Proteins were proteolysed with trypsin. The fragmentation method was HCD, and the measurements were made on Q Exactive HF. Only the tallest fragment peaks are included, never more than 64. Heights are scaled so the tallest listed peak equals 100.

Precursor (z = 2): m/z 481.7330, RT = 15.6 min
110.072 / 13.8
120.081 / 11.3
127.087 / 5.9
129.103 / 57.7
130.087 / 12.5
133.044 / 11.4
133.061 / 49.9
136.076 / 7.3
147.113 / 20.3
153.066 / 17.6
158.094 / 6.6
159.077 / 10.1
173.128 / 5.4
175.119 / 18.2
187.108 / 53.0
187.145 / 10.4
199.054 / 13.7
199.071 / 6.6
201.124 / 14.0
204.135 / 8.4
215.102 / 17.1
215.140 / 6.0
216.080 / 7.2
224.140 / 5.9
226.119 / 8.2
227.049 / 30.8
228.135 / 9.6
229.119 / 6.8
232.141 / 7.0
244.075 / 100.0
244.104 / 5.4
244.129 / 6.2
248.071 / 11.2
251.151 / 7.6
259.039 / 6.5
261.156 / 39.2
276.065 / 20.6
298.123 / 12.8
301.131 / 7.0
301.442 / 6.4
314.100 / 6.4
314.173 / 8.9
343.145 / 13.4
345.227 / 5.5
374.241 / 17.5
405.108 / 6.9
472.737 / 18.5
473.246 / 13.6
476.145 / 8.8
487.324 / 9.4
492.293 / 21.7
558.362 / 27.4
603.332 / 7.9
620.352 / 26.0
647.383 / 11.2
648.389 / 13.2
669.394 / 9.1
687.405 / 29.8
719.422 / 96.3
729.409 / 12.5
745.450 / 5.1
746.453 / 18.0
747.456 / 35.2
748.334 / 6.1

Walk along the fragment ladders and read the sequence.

Precursor (2+) at m/z 481.7330: neutral mass 961.451 Da.

Take water plus a proton (19.018) as the start and read the y series from the C-terminus:
y1 147.113: +128.095 = K
y2 261.156: +114.043 = N
y3 374.241: +113.085 = L/I
y4 487.324: +113.083 = L/I
y5 558.362: +71.038 = A
y6 687.405: +129.043 = E
What remains between the final y ion and the whole peptide (MH+)? 275.05 = a mass that would fit C(+57.02) + D

b ladder from the N-terminus, baseline proton = 1.007:
b2 276.065: +275.058 = a mass that would fit C(+57.02) + D
b3 405.108: +129.043 = E
b4 476.145: +71.037 = A

Combined: <gap 275.058>EALLNK. These steps give only the mass of each gap. Each L may be isoleucine.

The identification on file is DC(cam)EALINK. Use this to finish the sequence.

- DC(cam): calculated 275.058, observed 275.058
The peptide's calculated mass is 961.454 Da.

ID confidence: very strong, 99%
Ion assignments: y1-H2O = 129.103 | y1-NH3 = 130.087 | immonium C(cam) = 133.044 | y1 = 147.113 | y2-NH3 = 244.129 | a2 = 248.071 | y2 = 261.156 | b2 = 276.065 | int EAL = 314.173 | y3 = 374.241 | b3 = 405.108 | b4 = 476.145 | y4 = 487.324 | y5 = 558.362 | y6-H2O = 669.394 | y6 = 687.405